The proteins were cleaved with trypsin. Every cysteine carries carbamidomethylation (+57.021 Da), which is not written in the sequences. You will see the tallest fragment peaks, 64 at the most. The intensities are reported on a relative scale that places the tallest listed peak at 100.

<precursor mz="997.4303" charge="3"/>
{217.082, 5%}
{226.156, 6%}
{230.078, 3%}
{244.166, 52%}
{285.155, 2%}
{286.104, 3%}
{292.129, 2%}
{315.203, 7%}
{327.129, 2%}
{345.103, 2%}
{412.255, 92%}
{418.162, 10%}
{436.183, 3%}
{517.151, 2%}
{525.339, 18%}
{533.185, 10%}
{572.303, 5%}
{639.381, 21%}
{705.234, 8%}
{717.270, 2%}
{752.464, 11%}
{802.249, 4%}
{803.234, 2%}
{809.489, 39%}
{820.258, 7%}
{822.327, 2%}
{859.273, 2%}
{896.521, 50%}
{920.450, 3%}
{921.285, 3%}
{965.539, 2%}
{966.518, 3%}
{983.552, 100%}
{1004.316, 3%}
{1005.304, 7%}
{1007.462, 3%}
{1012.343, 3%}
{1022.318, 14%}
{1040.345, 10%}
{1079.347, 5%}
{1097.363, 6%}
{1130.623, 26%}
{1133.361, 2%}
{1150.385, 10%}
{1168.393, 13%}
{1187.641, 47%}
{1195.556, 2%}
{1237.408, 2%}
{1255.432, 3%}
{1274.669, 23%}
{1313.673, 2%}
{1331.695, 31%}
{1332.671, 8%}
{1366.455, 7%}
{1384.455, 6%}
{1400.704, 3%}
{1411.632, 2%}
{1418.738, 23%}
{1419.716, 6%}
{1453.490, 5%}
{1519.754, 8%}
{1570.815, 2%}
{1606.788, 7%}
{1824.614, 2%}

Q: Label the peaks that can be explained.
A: 244.166 [y2 +PK]; 315.203 [y3 +A]; 412.255 [y4 +P]; 525.339 [y5 +L]; 639.381 [y6 +N]; 752.464 [y7 +L]; 809.489 [y8 +G]; 896.521 [y9 +S]; 983.552 [y10 +S]; 1130.623 [y11 +F]; 1187.641 [y12 +G]; 1274.669 [y13 +S]; 1331.695 [y14 +G]; 1418.738 [y15 +S]; 1519.754 [y16 +T]; 1606.788 [y17 +S]; 418.162 [b4]; 533.185 [b5 +D]; 705.234 [b7 +GD]; 820.258 [b8 +D]; 1040.345 [b10 +GY]; 1097.363 [b11 +G]; 1168.393 [b12 +A]; 1255.432 [b13 +S]; 226.156 [y2-H2O]; 965.539 [y10-H2O]; 966.518 [y10-NH3]; 1313.673 [y14-H2O]; 1400.704 [y15-H2O]; 286.104 [b3-NH3]; 802.249 [b8-H2O]; 803.234 [b8-NH3]; 859.273 [b9-H2O]; 1079.347 [b11-H2O]; 1150.385 [b12-H2O]; 1237.408 [b13-H2O]; 1366.455 [b14-H2O]; 1453.490 [b15-H2O]; 1012.343 [a10]; 217.082 [internal-SE]; 230.078 [internal-ND]; 285.155 [internal-GLN]; 292.129 [internal-YGA]; 345.103 [internal-NDD]

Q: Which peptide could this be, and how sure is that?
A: TSNDDGDDGYGASESTSGSGFSSGLNLPAPK
Match confidence: very high

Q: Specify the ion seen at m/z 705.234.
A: You are looking at b7 at m/z 705.234, which corresponds to the first 7 residues (TSNDDGD), charge 1+.